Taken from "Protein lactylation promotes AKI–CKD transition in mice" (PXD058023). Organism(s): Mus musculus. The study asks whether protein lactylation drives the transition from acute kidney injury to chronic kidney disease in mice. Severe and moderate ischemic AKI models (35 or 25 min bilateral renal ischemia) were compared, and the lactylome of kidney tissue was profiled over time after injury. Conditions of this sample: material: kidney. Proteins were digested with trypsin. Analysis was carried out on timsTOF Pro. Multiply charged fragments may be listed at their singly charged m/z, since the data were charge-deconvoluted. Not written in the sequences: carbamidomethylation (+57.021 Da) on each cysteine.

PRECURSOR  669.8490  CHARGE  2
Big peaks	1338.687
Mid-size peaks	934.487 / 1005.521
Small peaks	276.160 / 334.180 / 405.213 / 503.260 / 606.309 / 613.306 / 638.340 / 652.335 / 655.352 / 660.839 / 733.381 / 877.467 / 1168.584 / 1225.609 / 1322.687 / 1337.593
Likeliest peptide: IGYAGGK(hib)TQTEK (90%)
Mods: hydroxyisobutyrylation on K7; Chemical formula: C58H95N15O21; Bonds covered: 7 of 11; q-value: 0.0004; Specificity: one end was not made by the enzyme; Residues the ladder does not order: G6-K7, T8-T10, E11-K12
Peak annotations: 276.160 y2 | 334.180 b3 | 405.213 b4 | 503.260 y9++ | 606.309 y5 | 613.306 y11++ | 660.839 prec-H2O++ | 733.381 b7 | 877.467 y7 | 934.487 y8 | 1005.521 y9 | 1168.584 y10 | 1225.609 y11 | 1338.687 prec